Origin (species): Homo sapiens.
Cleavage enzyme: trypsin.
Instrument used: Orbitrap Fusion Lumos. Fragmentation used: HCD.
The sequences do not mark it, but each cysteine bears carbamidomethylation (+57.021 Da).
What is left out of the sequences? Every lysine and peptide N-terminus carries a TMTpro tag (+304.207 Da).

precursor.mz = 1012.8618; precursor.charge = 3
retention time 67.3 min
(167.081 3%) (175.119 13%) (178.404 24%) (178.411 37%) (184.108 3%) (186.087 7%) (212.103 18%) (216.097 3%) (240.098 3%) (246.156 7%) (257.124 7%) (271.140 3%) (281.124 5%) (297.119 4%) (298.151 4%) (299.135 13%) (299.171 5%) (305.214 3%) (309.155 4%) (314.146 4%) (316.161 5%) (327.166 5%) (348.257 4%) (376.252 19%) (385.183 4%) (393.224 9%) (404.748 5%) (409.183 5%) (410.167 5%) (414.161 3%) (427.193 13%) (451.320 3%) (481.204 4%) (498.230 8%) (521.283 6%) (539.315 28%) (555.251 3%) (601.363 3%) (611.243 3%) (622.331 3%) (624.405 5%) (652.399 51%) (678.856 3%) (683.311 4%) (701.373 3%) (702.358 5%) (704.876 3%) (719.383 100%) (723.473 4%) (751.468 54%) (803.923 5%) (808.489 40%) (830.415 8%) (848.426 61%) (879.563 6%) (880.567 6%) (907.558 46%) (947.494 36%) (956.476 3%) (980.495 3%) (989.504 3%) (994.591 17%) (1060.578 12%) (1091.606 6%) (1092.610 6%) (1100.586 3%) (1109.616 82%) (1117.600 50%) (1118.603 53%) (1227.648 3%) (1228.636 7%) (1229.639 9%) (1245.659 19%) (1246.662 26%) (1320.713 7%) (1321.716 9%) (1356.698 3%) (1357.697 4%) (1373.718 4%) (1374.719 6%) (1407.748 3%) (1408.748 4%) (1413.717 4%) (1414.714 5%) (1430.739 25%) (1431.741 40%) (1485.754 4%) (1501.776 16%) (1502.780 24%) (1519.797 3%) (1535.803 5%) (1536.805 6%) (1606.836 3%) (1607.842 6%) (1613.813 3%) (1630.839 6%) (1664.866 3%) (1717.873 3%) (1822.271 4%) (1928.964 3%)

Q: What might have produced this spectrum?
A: AYLVGVSDPNSQAGQQGLVEPTQFAR
Reliability: high

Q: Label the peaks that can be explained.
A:
719.383 y(6)
1109.616 b(8)
848.426 y(7)
751.468 b(4)
1118.603 y(10) M+1
652.399 b(3)
1117.600 y(10)
907.558 b(6)
1431.741 y(13) M+1
808.489 b(5)
947.494 y(8)
539.315 b(2)
1246.662 y(11) M+1
1430.739 y(13)
1502.780 y(14) M+1
1245.659 y(11)
376.252 b(1)
212.103 PN internal
994.591 b(7)
1501.776 y(14)
175.119 y(1)
427.193 PNSQ internal
299.135 PNS internal
1060.578 y(9)
393.224 y(3)
1321.716 b(10) M+1
1229.639 y(11)-17 M+1
830.415 y(7)-18
498.230 PNSQA internal
257.124 QQ internal
186.087 GQ internal
246.156 y(2)
1320.713 b(10)
1228.636 y(11)-17
1374.719 y(12) M+1
1607.842 b(13) M+1
521.283 y(4)
1092.610 b(8)-18 M+1
1536.805 b(12) M+1
1091.606 b(8)-18
879.563 a(6)
880.567 a(6) M+1
281.124 PNS-18 internal
1414.714 y(13)-17 M+1
1535.803 b(12)
624.405 a(3)
327.166 PTQ internal
299.171 QGL internal
702.358 y(6)-17
1357.697 y(12)-17 M+1
1408.748 b(11) M+1
1373.718 y(12)
309.155 PTQ-18 internal
348.257 a(1)
314.146 GQQ internal
1413.717 y(13)-17
385.183 QAGQ internal
723.473 a(4)
1606.836 b(13)
1356.698 y(12)-17
216.097 SQ internal
1227.648 y(11)-18
1407.748 b(11)
414.161 SDPN internal
555.251 PNSQAG internal
701.373 y(6)-18
305.214 intact tag
622.331 y(5)
184.108 PN-28 internal

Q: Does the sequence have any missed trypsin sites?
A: Missed sites: 0.